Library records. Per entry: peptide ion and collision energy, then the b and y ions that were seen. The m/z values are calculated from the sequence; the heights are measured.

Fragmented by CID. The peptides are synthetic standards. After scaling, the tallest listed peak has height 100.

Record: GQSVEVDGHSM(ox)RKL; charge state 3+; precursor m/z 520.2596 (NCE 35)
mz=186.087 | h=5 | annotation=b2
mz=273.119 | h=2 | annotation=b3
mz=422.727 | h=6 | annotation=y7^2+
mz=455.207 | h=2 | annotation=b9^2+
mz=480.240 | h=2 | annotation=y8^2+
mz=498.723 | h=4 | annotation=b10^2+
mz=501.230 | h=2 | annotation=b5
mz=529.774 | h=4 | annotation=y9^2+
mz=594.296 | h=21 | annotation=y10^2+
mz=643.830 | h=35 | annotation=y11^2+
mz=687.346 | h=100 | annotation=y12^2+

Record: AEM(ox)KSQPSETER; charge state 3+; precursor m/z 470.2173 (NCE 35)
mz=175.119 | h=3 | annotation=y1
mz=201.087 | h=16 | annotation=b2
mz=304.162 | h=2 | annotation=y2
mz=346.158 | h=10 | annotation=b6^2+
mz=348.122 | h=3 | annotation=b3
mz=359.672 | h=73 | annotation=y6^2+
mz=394.684 | h=3 | annotation=b7^2+
mz=405.209 | h=11 | annotation=y3
mz=438.200 | h=12 | annotation=b8^2+
mz=476.217 | h=1 | annotation=b4
mz=502.721 | h=2 | annotation=b9^2+
mz=531.265 | h=12 | annotation=y9^2+
mz=534.252 | h=17 | annotation=y4
mz=563.249 | h=2 | annotation=b5
mz=604.782 | h=100 | annotation=y10^2+
mz=617.766 | h=1 | annotation=b11^2+
mz=621.284 | h=8 | annotation=y5
mz=669.304 | h=5 | annotation=y11^2+
mz=691.308 | h=21 | annotation=b6
mz=718.337 | h=34 | annotation=y6

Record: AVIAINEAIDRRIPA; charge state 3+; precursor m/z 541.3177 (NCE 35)
mz=171.113 | h=3 | annotation=b2
mz=284.197 | h=3 | annotation=b3
mz=355.234 | h=2 | annotation=b4
mz=468.318 | h=2 | annotation=b5
mz=577.817 | h=4 | annotation=y10^2+
mz=634.359 | h=10 | annotation=y11^2+
mz=669.878 | h=17 | annotation=y12^2+
mz=718.423 | h=3 | annotation=b13^2+
mz=726.420 | h=100 | annotation=y13^2+
mz=727.421 | h=25 | annotation=y6
mz=766.949 | h=2 | annotation=b14^2+

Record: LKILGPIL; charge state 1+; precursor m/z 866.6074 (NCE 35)
mz=342.239 | h=12 | annotation=y3
mz=355.270 | h=9 | annotation=b3
mz=399.260 | h=14 | annotation=y4
mz=468.354 | h=23 | annotation=b4
mz=512.344 | h=32 | annotation=y5
mz=525.376 | h=41 | annotation=b5
mz=622.429 | h=18 | annotation=b6
mz=625.428 | h=27 | annotation=y6
mz=735.513 | h=100 | annotation=b7
mz=753.523 | h=12 | annotation=y7

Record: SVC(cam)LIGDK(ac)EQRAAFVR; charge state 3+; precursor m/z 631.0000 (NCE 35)
mz=187.108 | h=1 | annotation=b2
mz=274.187 | h=2 | annotation=y2
mz=347.138 | h=8 | annotation=b3
mz=360.219 | h=2 | annotation=y6^2+
mz=421.256 | h=3 | annotation=y3
mz=424.248 | h=4 | annotation=y7^2+
mz=460.222 | h=10 | annotation=b4
mz=488.770 | h=4 | annotation=y8^2+
mz=492.293 | h=2 | annotation=y4
mz=563.330 | h=7 | annotation=y5
mz=573.307 | h=19 | annotation=b5
mz=573.823 | h=5 | annotation=y9^2+
mz=659.847 | h=100 | annotation=y11^2+
mz=664.835 | h=4 | annotation=b11^2+
mz=700.354 | h=2 | annotation=b12^2+
mz=716.389 | h=48 | annotation=y12^2+
mz=735.872 | h=2 | annotation=b13^2+
mz=772.931 | h=32 | annotation=y13^2+
mz=852.946 | h=74 | annotation=y14^2+

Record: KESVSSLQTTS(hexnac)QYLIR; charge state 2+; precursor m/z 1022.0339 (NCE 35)
mz=288.203 | h=9 | annotation=y2
mz=345.177 | h=6 | annotation=b3
mz=401.287 | h=25 | annotation=y3
mz=444.245 | h=18 | annotation=b4
mz=531.277 | h=24 | annotation=b5
mz=564.350 | h=63 | annotation=y4
mz=618.309 | h=23 | annotation=b6
mz=656.841 | h=6 | annotation=y9^2+
mz=676.333 | h=2 | annotation=b11^2+
mz=692.409 | h=34 | annotation=y5
mz=713.383 | h=25 | annotation=y10^2+
mz=731.393 | h=100 | annotation=b7
mz=740.362 | h=2 | annotation=b12^2+
mz=756.899 | h=2 | annotation=y11^2+
mz=821.894 | h=8 | annotation=b13^2+
mz=859.452 | h=87 | annotation=b8
mz=878.436 | h=2 | annotation=b14^2+
mz=893.465 | h=25 | annotation=y14^2+
mz=934.978 | h=14 | annotation=b15^2+
mz=957.986 | h=49 | annotation=y15^2+
mz=960.500 | h=71 | annotation=b9
mz=982.520 | h=65 | annotation=y6
mz=1061.547 | h=64 | annotation=b10
mz=1083.568 | h=3 | annotation=y7
mz=1184.616 | h=5 | annotation=y8
mz=1351.659 | h=2 | annotation=b11
mz=1425.758 | h=1 | annotation=y10
mz=1479.717 | h=4 | annotation=b12
mz=1599.822 | h=33 | annotation=y12
mz=1642.781 | h=7 | annotation=b13
mz=1698.891 | h=6 | annotation=y13
mz=1755.865 | h=3 | annotation=b14
mz=1785.923 | h=24 | annotation=y14
mz=1868.949 | h=27 | annotation=b15
mz=1914.965 | h=9 | annotation=y15

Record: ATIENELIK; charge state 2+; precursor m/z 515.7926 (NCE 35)
mz=147.113 | h=5 | annotation=y1
mz=173.092 | h=20 | annotation=b2
mz=260.197 | h=14 | annotation=y2
mz=286.176 | h=4 | annotation=b3
mz=373.281 | h=9 | annotation=y3
mz=415.219 | h=16 | annotation=b4
mz=429.750 | h=100 | annotation=y7^2+
mz=480.274 | h=27 | annotation=y8^2+
mz=502.324 | h=10 | annotation=y4
mz=529.262 | h=2 | annotation=b5
mz=616.366 | h=39 | annotation=y5
mz=658.304 | h=4 | annotation=b6
mz=745.409 | h=85 | annotation=y6
mz=771.388 | h=9 | annotation=b7
mz=858.493 | h=83 | annotation=y7
mz=884.472 | h=21 | annotation=b8
mz=959.541 | h=2 | annotation=y8

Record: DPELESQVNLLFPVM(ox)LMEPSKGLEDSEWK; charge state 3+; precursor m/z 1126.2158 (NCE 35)
mz=342.130 | h=6 | annotation=b3
mz=455.214 | h=9 | annotation=b4
mz=549.267 | h=8 | annotation=y4
mz=584.256 | h=23 | annotation=b5
mz=638.314 | h=3 | annotation=y11^2+
mz=664.294 | h=5 | annotation=y5
mz=671.288 | h=11 | annotation=b6
mz=702.836 | h=2 | annotation=y12^2+
mz=793.336 | h=2 | annotation=y6
mz=799.347 | h=16 | annotation=b7
mz=898.415 | h=44 | annotation=b8
mz=947.950 | h=5 | annotation=y16^2+
mz=963.442 | h=5 | annotation=y8
mz=996.476 | h=92 | annotation=y17^2+
mz=1012.458 | h=11 | annotation=b9
mz=1070.010 | h=100 | annotation=y18^2+
mz=1091.537 | h=5 | annotation=y9
mz=1178.569 | h=2 | annotation=y10
mz=1183.095 | h=25 | annotation=y20^2+
mz=1207.603 | h=5 | annotation=b21^2+
mz=1238.626 | h=22 | annotation=b11
mz=1240.116 | h=48 | annotation=y21^2+
mz=1275.622 | h=9 | annotation=y11
mz=1289.650 | h=91 | annotation=y22^2+
mz=1292.656 | h=3 | annotation=b23^2+
mz=1353.680 | h=27 | annotation=y23^2+
mz=1357.177 | h=3 | annotation=b24^2+
mz=1385.695 | h=16 | annotation=b12
mz=1397.196 | h=89 | annotation=y24^2+
mz=1404.664 | h=3 | annotation=y12
mz=1414.690 | h=2 | annotation=b25^2+
mz=1461.717 | h=70 | annotation=y25^2+
mz=1518.259 | h=6 | annotation=y26^2+
mz=1582.780 | h=5 | annotation=y27^2+
mz=1991.945 | h=3 | annotation=y17

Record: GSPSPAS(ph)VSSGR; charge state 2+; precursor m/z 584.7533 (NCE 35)
mz=232.140 | h=1 | annotation=y2
mz=319.172 | h=3 | annotation=y3
mz=329.146 | h=6 | annotation=b4
mz=372.158 | h=5 | annotation=y7^2+
mz=406.204 | h=9 | annotation=y4
mz=420.684 | h=9 | annotation=y8^2+
mz=464.200 | h=45 | annotation=y9^2+
mz=497.235 | h=2 | annotation=b6
mz=505.273 | h=4 | annotation=y5
mz=512.727 | h=100 | annotation=y10^2+
mz=556.243 | h=4 | annotation=y11^2+
mz=672.271 | h=2 | annotation=y6
mz=743.308 | h=3 | annotation=y7
mz=840.361 | h=20 | annotation=y8
mz=927.393 | h=3 | annotation=y9
mz=1024.446 | h=1 | annotation=y10

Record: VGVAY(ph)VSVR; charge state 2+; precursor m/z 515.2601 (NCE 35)
mz=157.097 | h=4 | annotation=b2
mz=175.119 | h=7 | annotation=y1
mz=256.166 | h=19 | annotation=b3
mz=274.187 | h=7 | annotation=y2
mz=327.203 | h=11 | annotation=b4
mz=352.162 | h=1 | annotation=y5^2+
mz=361.219 | h=14 | annotation=y3
mz=387.681 | h=11 | annotation=y6^2+
mz=437.215 | h=69 | annotation=y7^2+
mz=460.288 | h=28 | annotation=y4
mz=465.726 | h=15 | annotation=y8^2+
mz=570.232 | h=18 | annotation=b5
mz=669.301 | h=6 | annotation=b6
mz=703.317 | h=50 | annotation=y5
mz=756.333 | h=5 | annotation=b7
mz=774.355 | h=100 | annotation=y6
mz=855.401 | h=7 | annotation=b8
mz=873.423 | h=6 | annotation=y7
mz=930.444 | h=14 | annotation=y8

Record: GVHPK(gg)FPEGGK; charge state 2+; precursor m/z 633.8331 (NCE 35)
mz=261.156 | h=11 | annotation=y3
mz=294.156 | h=30 | annotation=b3
mz=390.198 | h=1 | annotation=y4
mz=391.209 | h=1 | annotation=b4
mz=487.251 | h=51 | annotation=y5
mz=503.759 | h=1 | annotation=b8^2+
mz=555.788 | h=88 | annotation=y9^2+
mz=560.780 | h=3 | annotation=b10^2+
mz=605.322 | h=6 | annotation=y10^2+
mz=780.415 | h=13 | annotation=b6
mz=876.457 | h=6 | annotation=y7
mz=877.468 | h=2 | annotation=b7
mz=973.510 | h=100 | annotation=y8
mz=1006.510 | h=14 | annotation=b8
mz=1063.532 | h=2 | annotation=b9
mz=1110.569 | h=1 | annotation=y9
mz=1120.553 | h=4 | annotation=b10

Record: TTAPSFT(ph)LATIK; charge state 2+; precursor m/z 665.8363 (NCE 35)
mz=203.103 | h=2 | annotation=b2
mz=260.197 | h=2 | annotation=y2
mz=274.140 | h=3 | annotation=b3
mz=361.245 | h=9 | annotation=y3
mz=371.193 | h=1 | annotation=b4
mz=432.282 | h=6 | annotation=y4
mz=437.228 | h=2 | annotation=y7^2+
mz=480.744 | h=7 | annotation=y8^2+
mz=529.270 | h=100 | annotation=y9^2+
mz=545.366 | h=6 | annotation=y5
mz=564.789 | h=77 | annotation=y10^2+
mz=605.293 | h=4 | annotation=b6
mz=615.312 | h=2 | annotation=y11^2+
mz=726.380 | h=5 | annotation=y6
mz=873.448 | h=4 | annotation=y7
mz=960.480 | h=6 | annotation=y8
mz=970.428 | h=2 | annotation=b9
mz=1057.533 | h=59 | annotation=y9
mz=1128.570 | h=11 | annotation=y10
mz=1184.560 | h=2 | annotation=b11

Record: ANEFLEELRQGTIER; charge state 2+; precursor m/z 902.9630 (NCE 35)
mz=304.162 | h=5 | annotation=y2
mz=315.130 | h=6 | annotation=b3
mz=417.246 | h=11 | annotation=y3
mz=462.198 | h=5 | annotation=b4
mz=486.783 | h=37 | annotation=y8^2+
mz=518.293 | h=6 | annotation=y4
mz=551.304 | h=32 | annotation=y9^2+
mz=575.315 | h=29 | annotation=y5
mz=615.809 | h=4 | annotation=b10^2+
mz=644.320 | h=3 | annotation=b11^2+
mz=672.367 | h=11 | annotation=y11^2+
mz=694.844 | h=4 | annotation=b12^2+
mz=703.373 | h=35 | annotation=y6
mz=704.325 | h=13 | annotation=b6
mz=745.902 | h=100 | annotation=y12^2+
mz=751.386 | h=5 | annotation=b13^2+
mz=810.423 | h=24 | annotation=y13^2+
mz=815.907 | h=9 | annotation=b14^2+
mz=833.368 | h=14 | annotation=b7
mz=859.474 | h=39 | annotation=y7
mz=867.444 | h=41 | annotation=y14^2+
mz=946.452 | h=5 | annotation=b8
mz=972.559 | h=20 | annotation=y8
mz=1101.601 | h=5 | annotation=y9
mz=1102.553 | h=37 | annotation=b9
mz=1230.611 | h=18 | annotation=b10
mz=1287.633 | h=6 | annotation=b11
mz=1343.728 | h=3 | annotation=y11
mz=1388.680 | h=5 | annotation=b12
mz=1501.765 | h=11 | annotation=b13
mz=1619.839 | h=3 | annotation=y13
mz=1630.807 | h=76 | annotation=b14

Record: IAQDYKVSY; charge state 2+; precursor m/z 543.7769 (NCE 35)
mz=182.081 | h=15 | annotation=y1
mz=185.128 | h=15 | annotation=b2
mz=269.113 | h=29 | annotation=y2
mz=313.187 | h=14 | annotation=b3
mz=368.182 | h=6 | annotation=y3
mz=387.687 | h=2 | annotation=y6^2+
mz=428.214 | h=20 | annotation=b4
mz=451.716 | h=100 | annotation=y7^2+
mz=453.240 | h=7 | annotation=b8^2+
mz=487.235 | h=18 | annotation=y8^2+
mz=496.277 | h=17 | annotation=y4
mz=591.277 | h=10 | annotation=b5
mz=659.340 | h=22 | annotation=y5
mz=719.372 | h=5 | annotation=b6
mz=774.367 | h=50 | annotation=y6
mz=818.441 | h=43 | annotation=b7
mz=902.425 | h=48 | annotation=y7
mz=905.473 | h=31 | annotation=b8
mz=973.463 | h=14 | annotation=y8